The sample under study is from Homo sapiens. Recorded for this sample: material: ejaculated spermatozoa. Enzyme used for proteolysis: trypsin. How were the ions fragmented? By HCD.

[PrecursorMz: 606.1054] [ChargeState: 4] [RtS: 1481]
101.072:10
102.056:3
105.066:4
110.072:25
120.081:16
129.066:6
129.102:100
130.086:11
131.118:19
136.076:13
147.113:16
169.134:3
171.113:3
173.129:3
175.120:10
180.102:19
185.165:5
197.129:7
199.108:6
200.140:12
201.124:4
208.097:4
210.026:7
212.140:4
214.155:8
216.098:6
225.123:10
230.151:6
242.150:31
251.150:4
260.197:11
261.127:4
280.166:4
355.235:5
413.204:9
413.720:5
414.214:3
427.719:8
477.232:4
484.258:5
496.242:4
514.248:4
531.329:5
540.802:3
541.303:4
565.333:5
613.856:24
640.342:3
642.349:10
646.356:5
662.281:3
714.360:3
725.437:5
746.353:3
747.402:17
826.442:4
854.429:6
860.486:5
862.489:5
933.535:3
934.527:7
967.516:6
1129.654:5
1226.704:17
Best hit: IQIAKPTVDTKPPVAHTNHILK
Confidence: good
Formula: C110H185N31O30
Theoretical neutral mass: 2420.3904 Da
Precursor mass error: +0.9 ppm
Source protein: Sperm axonemal maintenance protein CFAP97D1 (CFAP97D1, B2RV13)
Residues: 39-60
Protein's organism: Homo sapiens
Residues the ladder does not order: I1-Q2, A4-K5, P6-K11, P13-V14, T17-I20
Marked peaks:
| m/z | ion |
|---|---|
| 101.072 | immonium Q |
| 110.072 | immonium H |
| 129.102 | y1-H2O |
| 130.086 | y1-NH3 |
| 147.113 | y1 |
| 214.155 | a2 |
| 225.123 | b2-NH3 |
| 242.150 | b2 |
| 260.197 | y2 |
| 355.235 | b3 |
| 413.204 | int PTVD |
| 565.333 | y10(2+) |
| 613.856 | y11(2+) |
| 642.349 | int PTVDTK |
| 725.437 | y6 |
| 862.489 | y7 |
| 933.535 | y8 |
| 934.527 | y17(2+) |
| 1129.654 | y10 |
| 1226.704 | y11 |